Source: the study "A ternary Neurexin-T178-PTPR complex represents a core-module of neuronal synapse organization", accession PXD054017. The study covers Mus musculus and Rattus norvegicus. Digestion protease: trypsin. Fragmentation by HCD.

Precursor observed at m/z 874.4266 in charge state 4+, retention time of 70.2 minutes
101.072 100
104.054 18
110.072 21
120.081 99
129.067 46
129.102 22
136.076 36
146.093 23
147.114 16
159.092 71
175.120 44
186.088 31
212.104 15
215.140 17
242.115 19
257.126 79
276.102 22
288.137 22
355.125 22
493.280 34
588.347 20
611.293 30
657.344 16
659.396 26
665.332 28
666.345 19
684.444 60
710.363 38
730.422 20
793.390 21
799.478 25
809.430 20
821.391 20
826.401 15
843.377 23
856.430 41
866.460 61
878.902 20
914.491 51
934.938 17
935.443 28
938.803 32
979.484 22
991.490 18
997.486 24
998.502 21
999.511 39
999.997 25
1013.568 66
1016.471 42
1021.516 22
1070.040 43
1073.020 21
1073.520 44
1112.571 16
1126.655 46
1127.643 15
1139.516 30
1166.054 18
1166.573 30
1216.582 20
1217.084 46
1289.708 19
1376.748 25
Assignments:
* 147.114 = y1 +K
* 493.280 = y4 +AFQ
* 665.332 = y6 +GD
* 793.390 = y7 +Q
* 979.484 = y9 +SV
* 1139.516 = y10 +C[+57.0215]
* 934.938 = y16^2+
* 1016.471 = y17^2+ +Y
* 1073.020 = y18^2+ +L
* 1166.054 = y19^2+ +W
* 1216.582 = y20^2+ +T
* 997.486 = y25^3+
* 129.067 = b2 +AG
* 257.126 = b3 +Q
* 129.102 = y1-H2O
* 657.344 = b7-H2O
* 101.072 = a2
* 104.054 = imm(M)
* 110.072 = imm(H)
* 120.081 = imm(F)
* 136.076 = imm(Y)
* 159.092 = imm(W)
* 935.443 = y16^2+ 13C
* 1073.520 = y18^2+ 13C
* 1217.084 = y20^2+ 13C
Rank 1: AGQFTGLM[+15.9949]QLTWLYLDHNHIC[+57.0215]SVQGDAFQK
P(correct): 0.90
Other contenders: none in contention
PTMs: oxidation on M8 and carbamidomethylation on C21
Precursor mass error: +6.5 ppm
Share of listed intensity explained: 45%
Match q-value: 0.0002
Precursor neutral mass: 3493.677 Da
Order taken from the database: A1-G2, F4-T5, G6-L10, L15-I20, S22-V23, G25-D26, A27-Q29